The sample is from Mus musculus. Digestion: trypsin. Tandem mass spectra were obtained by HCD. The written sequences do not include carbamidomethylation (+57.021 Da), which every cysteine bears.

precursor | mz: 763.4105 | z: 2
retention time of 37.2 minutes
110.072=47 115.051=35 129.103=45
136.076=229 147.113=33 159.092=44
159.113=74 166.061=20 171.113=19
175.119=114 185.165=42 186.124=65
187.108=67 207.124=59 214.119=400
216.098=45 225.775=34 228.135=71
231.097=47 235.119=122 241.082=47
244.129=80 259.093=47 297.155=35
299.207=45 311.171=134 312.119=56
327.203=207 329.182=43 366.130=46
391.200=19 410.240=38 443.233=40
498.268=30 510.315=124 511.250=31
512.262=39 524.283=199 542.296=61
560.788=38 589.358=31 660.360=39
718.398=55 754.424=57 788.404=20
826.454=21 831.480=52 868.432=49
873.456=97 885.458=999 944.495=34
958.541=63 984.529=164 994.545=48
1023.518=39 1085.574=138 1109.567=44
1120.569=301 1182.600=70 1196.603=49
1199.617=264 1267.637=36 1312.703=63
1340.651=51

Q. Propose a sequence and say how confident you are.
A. [+43.0058]-AVINTVPYDVVHR [0.85]; else something unlisted [0.15]

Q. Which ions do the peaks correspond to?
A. Imm-H = 110.072, b1 = 115.051, Imm-Y = 136.076, y1 = 175.119, a2 = 186.124, b2 = 214.119, int NT = 216.098, int IN = 228.135, a3 = 299.207, int INT-H2O = 311.171, b3 = 327.203, int INT = 329.182, y7++ = 443.233, y4 = 510.315, b5-H2O = 524.283, b5 = 542.296, y6 = 788.404, y7-NH3 = 868.432, y7 = 885.458, y8 = 984.529, y9 = 1085.574, y10-NH3 = 1182.600, y10 = 1199.617, y11 = 1312.703